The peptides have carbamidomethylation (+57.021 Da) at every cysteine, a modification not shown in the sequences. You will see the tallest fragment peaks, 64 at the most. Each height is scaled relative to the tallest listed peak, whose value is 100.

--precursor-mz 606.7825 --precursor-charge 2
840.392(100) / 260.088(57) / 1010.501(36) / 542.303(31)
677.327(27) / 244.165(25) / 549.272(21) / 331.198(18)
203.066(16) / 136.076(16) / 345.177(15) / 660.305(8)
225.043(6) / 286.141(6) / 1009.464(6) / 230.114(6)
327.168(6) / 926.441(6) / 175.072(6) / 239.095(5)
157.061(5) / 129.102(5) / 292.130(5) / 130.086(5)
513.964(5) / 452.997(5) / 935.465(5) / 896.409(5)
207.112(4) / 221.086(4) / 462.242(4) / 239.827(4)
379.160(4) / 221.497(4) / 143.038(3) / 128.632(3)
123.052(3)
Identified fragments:
m/z 244.165: y2
m/z 331.198: y3
m/z 462.242: y4
m/z 549.272: y5
m/z 677.327: y6
m/z 840.392: y7
m/z 1010.501: y9
m/z 203.066: b2
m/z 260.088: b3
m/z 129.102: y1-H2O
m/z 130.086: y1-NH3
m/z 660.305: y6-NH3
m/z 935.465: y8-H2O
m/z 175.072: a2
m/z 286.141: internal DGL
m/z 292.130: internal YQ
m/z 379.160: internal YQS
m/z 136.076: Imm-Y
Candidate peptides:
  SDGLYQSMSPK | 99%
PTMs: none | Formula: C51H81N13O19S | Theoretical neutral mass: 1211.5492 Da | Explained intensity: 74% | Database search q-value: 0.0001 | Protein match: Uncharacterized protein LOC113505866 isoform X1 (LOC113505866, A0A7E5WWH8) | Location: 650-660 | Taxon: Trichoplusia ni | Order not fixed by the main ion series: S1-D2, P10-K11

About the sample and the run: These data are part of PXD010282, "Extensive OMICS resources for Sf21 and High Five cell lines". Organisms in this study: Spodoptera frugiperda and Trichoplusia ni. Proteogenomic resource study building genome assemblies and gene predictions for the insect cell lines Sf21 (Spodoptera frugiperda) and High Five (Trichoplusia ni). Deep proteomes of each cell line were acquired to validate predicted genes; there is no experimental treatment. Conditions of this sample: strain: High Five; material: cells; extract: tryptic peptides, high pH reversed-phase prefractionated; method: MaxQuant Andromeda peak list, HCD FTMS. The protease here was trypsin. Fragment m/z values are singly charged equivalents where a charge could be assigned, and as recorded otherwise.